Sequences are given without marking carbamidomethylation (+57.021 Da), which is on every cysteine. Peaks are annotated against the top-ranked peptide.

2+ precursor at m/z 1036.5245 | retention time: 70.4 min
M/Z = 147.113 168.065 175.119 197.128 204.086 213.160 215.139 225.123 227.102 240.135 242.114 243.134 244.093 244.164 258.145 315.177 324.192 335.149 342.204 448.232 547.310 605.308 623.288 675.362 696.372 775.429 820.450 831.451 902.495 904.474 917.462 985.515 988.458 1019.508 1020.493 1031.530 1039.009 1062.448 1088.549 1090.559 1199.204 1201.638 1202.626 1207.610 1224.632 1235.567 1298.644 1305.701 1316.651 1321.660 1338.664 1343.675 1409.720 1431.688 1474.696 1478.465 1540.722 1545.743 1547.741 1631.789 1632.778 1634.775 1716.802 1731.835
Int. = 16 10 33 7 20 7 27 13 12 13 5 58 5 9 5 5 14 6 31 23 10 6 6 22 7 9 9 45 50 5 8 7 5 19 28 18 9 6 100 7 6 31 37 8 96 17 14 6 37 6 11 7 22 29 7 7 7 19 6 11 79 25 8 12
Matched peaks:
  175.12 y1
  213.16 int(LV)
  215.14 a2
  225.12 b2-H2O
  243.13 b2
  324.19 b3-H2O
  335.15 y2
  342.20 b3
  448.23 y3
  547.31 y4
  675.36 y5
  831.45 y7
  902.50 y8
  1031.53 y9
  1088.55 y10
  1201.64 y11
  1298.64 b13
  1316.65 y12
  1631.79 y15
Leading candidate: ELVVSNNDIGEAGVQVLCR
Conf.: confident
Competing matches: none close
PTMs: only the fixed ones | Intensity explained: 46% | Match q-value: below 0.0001

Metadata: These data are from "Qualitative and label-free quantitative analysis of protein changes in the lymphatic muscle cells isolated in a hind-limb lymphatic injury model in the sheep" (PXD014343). This one is from Ovis aries. The sample: material: primary lymphatic muscle cells (cultured); medium: DMEM high glucose with 10% fetal bovine serum; pooling: cells pooled from three sheep by leg of origin. Enzyme: trypsin. Tandem mass spectra were obtained on Q Exactive.